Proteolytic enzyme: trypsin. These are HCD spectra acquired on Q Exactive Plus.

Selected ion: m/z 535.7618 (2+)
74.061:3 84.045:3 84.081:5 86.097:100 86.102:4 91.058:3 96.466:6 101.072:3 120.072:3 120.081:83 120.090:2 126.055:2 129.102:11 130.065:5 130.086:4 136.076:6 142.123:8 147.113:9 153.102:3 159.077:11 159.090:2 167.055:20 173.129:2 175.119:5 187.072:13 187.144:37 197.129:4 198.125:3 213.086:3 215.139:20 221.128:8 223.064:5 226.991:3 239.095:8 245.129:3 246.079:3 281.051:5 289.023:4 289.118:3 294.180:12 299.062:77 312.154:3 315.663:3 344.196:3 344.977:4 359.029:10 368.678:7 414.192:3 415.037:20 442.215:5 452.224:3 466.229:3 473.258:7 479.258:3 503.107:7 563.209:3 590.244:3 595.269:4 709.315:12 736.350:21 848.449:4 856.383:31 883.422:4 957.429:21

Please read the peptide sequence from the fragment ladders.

Precursor m/z = 535.7618, charge = 2+, neutral mass = 1069.509 Da.

Start at 19.018 (water plus a proton) and follow the y series from the C-terminus:
y1 147.113: +128.095 = K
y2 294.180: +147.067 = F
y4 466.229: +172.049 = a gap that fits D + G (order open)
y5 595.269: +129.040 = E
y6 709.315: +114.046 = N
y7 856.383: +147.068 = F
y8 957.429: +101.046 = T
MH+ - last y ion: 113.09 = L/I

Partial sequence: LTFNE<172.049>FK. Each L may be isoleucine.

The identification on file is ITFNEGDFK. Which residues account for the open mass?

172.049: GD, 172.048 by calculation
Peptide mass: 1069.508 Da (calculated).

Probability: 0.99
Peak assignments:
74.061	imm. T
84.045	imm. E-H2O
84.081	imm. K-NH3
86.097	imm. L/I
120.081	imm. F
129.102	y1-H2O
130.086	y1-NH3
147.113	y1
159.077	int EG-CO
187.072	int EG
187.144	a2
197.129	b2-H2O
215.139	b2
294.180	y2
344.196	b3-H2O
466.229	y4
595.269	y5
709.315	y6
856.383	y7
957.429	y8